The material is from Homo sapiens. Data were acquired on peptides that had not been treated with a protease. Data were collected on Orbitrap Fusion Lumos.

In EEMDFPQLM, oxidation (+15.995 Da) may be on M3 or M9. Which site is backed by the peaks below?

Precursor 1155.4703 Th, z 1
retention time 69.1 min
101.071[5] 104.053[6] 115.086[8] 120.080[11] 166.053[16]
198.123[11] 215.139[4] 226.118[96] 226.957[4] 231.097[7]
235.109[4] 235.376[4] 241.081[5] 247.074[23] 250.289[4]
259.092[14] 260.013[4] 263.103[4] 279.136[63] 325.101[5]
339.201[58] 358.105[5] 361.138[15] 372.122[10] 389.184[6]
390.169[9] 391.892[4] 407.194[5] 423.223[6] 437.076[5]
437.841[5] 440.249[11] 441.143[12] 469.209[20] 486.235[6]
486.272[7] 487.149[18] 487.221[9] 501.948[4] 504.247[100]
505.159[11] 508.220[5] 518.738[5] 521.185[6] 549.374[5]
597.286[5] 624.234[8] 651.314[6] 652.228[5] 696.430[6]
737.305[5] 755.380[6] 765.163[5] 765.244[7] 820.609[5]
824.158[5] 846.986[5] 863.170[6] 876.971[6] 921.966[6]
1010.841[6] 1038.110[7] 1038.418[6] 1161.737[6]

Judged by y1 at 166.053, y2 at 279.136 and y4 at 504.247, the fit is to M9 and not to M3. The modified residue is M9: EEMDFPQLM(ox).

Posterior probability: 99%
Peak annotations: y4 504.25; y2 279.14; internal PQL 339.20; b4-H2O 487.15; y1 166.05; b2 259.09; b4 505.16; immonium F 120.08; y4-CH4SO 440.25; y4-NH3 487.22; a5 624.23; internal FPQL 486.27; a2 231.10; y4-H2O 486.24; y5 651.31; immonium M 104.05; y3-H2O 389.18; y3 407.19; b5 652.23; immonium Q 101.07; y2-CH4SO 215.14